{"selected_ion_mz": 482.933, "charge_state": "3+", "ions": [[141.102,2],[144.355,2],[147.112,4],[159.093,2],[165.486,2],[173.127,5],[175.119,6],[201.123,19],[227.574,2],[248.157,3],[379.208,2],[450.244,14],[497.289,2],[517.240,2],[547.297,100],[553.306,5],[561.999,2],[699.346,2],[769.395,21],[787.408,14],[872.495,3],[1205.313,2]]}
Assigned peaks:
y1+ +R: 175.12
y3+ +GF: 379.21
y4+ +A: 450.24
y5+ +P: 547.30
b5+: 553.31
b7+ +FS: 787.41
b7-H2O+: 769.40
int SL-CO: 173.13
int SL: 201.12
Plausible peptides:
1) VRAEPFSLPAGFR (confidence 99%)
Mods: none | Intensity explained: 85% | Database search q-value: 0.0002 | Observed mass: 1445.777 Da | Order taken from the database: V1-P5, F6-S7, G11-F12

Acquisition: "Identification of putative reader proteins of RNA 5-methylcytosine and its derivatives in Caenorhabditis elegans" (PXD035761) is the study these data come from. The material is from Caenorhabditis elegans. Conditions of this sample: material: whole worm lysate, RNA bait pulldown; time: gravid adult; medium: NGM plates with E. coli HB101. Digested with trypsin. Acquisition was done on Q Exactive. Charge deconvolution was applied to those fragments whose charge was readable.